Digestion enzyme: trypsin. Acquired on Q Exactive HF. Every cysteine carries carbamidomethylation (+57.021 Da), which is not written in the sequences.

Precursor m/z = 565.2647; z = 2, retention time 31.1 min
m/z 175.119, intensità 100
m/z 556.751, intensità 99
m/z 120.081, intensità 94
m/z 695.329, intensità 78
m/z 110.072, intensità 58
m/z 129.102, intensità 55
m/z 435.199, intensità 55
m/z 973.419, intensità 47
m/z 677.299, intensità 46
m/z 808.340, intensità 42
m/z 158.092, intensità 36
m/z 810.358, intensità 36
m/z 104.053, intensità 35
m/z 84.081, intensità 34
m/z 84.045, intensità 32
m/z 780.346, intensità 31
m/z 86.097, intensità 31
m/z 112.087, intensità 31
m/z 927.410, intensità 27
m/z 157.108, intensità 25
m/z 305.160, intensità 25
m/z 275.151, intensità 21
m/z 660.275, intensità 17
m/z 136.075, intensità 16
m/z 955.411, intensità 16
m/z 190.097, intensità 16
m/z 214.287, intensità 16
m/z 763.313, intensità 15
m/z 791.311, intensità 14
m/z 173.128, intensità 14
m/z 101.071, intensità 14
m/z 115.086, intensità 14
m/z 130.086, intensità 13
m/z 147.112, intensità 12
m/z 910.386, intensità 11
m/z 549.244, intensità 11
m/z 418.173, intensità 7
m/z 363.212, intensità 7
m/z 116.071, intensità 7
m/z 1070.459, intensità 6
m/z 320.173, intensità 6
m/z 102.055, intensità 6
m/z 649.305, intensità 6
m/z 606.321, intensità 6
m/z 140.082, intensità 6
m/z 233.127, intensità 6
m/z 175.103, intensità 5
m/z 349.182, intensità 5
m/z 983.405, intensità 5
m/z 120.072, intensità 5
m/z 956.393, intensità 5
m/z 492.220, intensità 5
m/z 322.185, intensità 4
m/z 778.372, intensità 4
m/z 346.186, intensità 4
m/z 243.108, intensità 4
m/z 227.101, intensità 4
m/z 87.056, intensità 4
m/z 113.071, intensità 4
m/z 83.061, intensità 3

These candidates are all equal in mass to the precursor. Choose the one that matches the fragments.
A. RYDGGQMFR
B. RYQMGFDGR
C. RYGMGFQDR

(A)

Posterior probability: 99%
Ions assigned: 175.119 y1 | 556.751 precursor-NH3++ | 120.081 F immonium | 695.329 y6 | 435.199 b3 | 973.419 y8 | 677.299 b6 | 808.340 b7 | 158.092 y1-NH3 | 810.358 y7 | 104.053 M immonium | 84.045 Q-NH3 immonium | 780.346 a7 | 112.087 R-NH3 immonium | 927.410 a8 | 157.108 y1-H2O | 305.160 y2-NH3 | 660.275 b6-NH3 | 136.075 Y immonium | 955.411 b8 | 791.311 b7-NH3 | 101.071 Q immonium | 549.244 b5 | 418.173 b3-NH3 | 320.173 b2 | 649.305 a6 | 956.393 y8-NH3 | 492.220 b4 | 322.185 y2 | 243.108 int. GGQ